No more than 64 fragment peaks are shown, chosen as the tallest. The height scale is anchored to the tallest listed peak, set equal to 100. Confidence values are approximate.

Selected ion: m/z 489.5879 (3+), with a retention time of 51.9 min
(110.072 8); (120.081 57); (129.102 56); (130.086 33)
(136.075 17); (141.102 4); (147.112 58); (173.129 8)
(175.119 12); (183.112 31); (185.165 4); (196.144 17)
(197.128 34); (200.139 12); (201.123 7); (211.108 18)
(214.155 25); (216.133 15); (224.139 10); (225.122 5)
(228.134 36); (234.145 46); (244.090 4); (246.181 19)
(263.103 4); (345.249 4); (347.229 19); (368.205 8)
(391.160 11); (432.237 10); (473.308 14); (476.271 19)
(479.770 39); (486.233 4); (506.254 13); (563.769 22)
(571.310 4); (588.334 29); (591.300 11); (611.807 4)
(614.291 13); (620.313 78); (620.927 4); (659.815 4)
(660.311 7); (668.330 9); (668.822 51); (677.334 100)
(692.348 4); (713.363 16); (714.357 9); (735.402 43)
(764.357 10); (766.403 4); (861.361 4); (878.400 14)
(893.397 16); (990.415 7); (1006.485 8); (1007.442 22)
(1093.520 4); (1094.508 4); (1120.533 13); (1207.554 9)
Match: LNLDRYTDELSK [99%]
PTMs: none
Chemical formula: C63H103N17O23
Precursor error: +0.4 ppm
Cleavages seen: 10 of 11
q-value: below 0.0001
Observed mass: 1465.742 Da
Stretches of unproven order: R5-Y6
Fragment ions: 129.102 (y1-H2O+), 130.086 (y1-NH3+), 136.075 (immonium Y), 147.112 (y1+), 173.129 (int(LS-CO)), 183.112 (int(LS-H2O)), 200.139 (a2+), 201.123 (int(LS)), 211.108 (b2-NH3+), 216.133 (y2-H2O+), 228.134 (b2+), 234.145 (y2+), 347.229 (y3+), 476.271 (y4+), 506.254 (y8++), 563.769 (y9++), 591.300 (y5+), 611.807 (y10-NH3++), 620.313 (y10++), 668.330 (y11-H2O++), 668.822 (y11-NH3++), 677.334 (y11++), 692.348 (y6+), 1120.533 (b9+)

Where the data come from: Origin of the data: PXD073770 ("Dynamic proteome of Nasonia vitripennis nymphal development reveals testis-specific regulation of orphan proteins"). Sample origin: Nasonia vitripennis. The protein sample was treated with trypsin for digestion. Data acquired on Q Exactive HF.